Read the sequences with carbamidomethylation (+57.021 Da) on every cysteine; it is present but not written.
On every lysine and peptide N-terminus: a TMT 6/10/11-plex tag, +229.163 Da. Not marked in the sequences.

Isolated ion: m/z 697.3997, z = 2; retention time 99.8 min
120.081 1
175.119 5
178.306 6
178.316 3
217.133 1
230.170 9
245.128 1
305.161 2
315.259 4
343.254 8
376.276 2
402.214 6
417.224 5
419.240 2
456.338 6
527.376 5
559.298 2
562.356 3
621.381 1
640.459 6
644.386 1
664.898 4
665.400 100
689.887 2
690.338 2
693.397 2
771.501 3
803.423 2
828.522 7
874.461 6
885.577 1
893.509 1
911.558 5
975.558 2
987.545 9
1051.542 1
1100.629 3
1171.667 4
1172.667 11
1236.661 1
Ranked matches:
1. LLALMGM[Oxidation]PFR (very high, 98%)
Molecular formula: C61[13C]4H109N14[15N]O14S2 | Explained intensity: 79% | Cleavages seen: 8 of 9 | Protein match: Large ribosomal subunit protein uL5c (RPL5, O04603) | Residues: 224-233 | Organism: Arabidopsis thaliana | Precursor neutral mass: 1392.785 Da | Order not shown by the fragments: P8-F9
Annotation:
| m/z | ion |
|---|---|
| 120.081 | immonium F |
| 175.119 | y(1) |
| 230.170 | cleaved tag |
| 305.161 | y(2)-NH3 |
| 315.259 | a(1) |
| 343.254 | b(1) |
| 402.214 | y(3)-NH3 |
| 419.240 | y(3) |
| 456.338 | b(2) |
| 527.376 | b(3) |
| 559.298 | y(5)-CH4SO |
| 640.459 | b(4) |
| 665.400 | precursor-CH4SO++ |
| 690.338 | y(6)-CH4SO |
| 771.501 | b(5) |
| 803.423 | y(7)-CH4SO |
| 828.522 | b(6) |
| 874.461 | y(8)-CH4SO |
| 911.558 | b(7)-CH4SO |
| 975.558 | b(7) |
| 987.545 | y(9)-CH4SO |
| 1051.542 | y(9) |

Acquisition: In terms of species, the sample is from Arabidopsis thaliana. Sample conditions: strain: Col-4; material: seedlings; genotype: wild type; medium: half-strength Murashige and Skoog, 1% sucrose, agar; fraction: 5. The peptides result from digestion with trypsin. Measured on Orbitrap Fusion Lumos (HCD).